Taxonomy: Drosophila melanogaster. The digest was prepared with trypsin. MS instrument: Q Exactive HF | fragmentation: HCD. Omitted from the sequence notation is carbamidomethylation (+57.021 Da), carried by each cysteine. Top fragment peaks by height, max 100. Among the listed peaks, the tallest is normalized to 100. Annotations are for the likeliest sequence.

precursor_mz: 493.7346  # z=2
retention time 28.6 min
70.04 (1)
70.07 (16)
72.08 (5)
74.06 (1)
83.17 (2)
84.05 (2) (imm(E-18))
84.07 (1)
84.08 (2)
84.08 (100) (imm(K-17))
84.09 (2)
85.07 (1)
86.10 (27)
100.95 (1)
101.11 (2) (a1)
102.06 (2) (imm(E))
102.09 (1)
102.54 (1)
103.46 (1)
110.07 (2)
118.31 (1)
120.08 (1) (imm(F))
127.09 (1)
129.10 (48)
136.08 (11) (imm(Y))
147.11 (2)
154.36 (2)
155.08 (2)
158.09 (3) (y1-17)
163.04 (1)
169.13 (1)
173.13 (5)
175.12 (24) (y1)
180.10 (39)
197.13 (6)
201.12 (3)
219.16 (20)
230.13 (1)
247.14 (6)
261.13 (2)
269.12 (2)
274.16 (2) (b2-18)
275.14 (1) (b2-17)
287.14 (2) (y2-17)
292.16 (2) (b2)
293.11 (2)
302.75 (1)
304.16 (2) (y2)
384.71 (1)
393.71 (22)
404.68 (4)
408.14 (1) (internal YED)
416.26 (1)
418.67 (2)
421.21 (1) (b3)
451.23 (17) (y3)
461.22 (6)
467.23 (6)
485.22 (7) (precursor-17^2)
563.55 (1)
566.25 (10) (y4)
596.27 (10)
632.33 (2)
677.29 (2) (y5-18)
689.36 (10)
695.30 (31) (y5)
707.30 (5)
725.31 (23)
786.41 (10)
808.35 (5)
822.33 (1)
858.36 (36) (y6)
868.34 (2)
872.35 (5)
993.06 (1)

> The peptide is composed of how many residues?
Residue count: 7.

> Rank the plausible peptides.
KYEDFER (99%)
Apparently also in the isolation window: LM(ox)EEYER, 2+, precursor 493.22. Ions: 261.13 is b2, 467.23 is y3, 596.27 is y4, 725.31 is y5, 872.35 is y6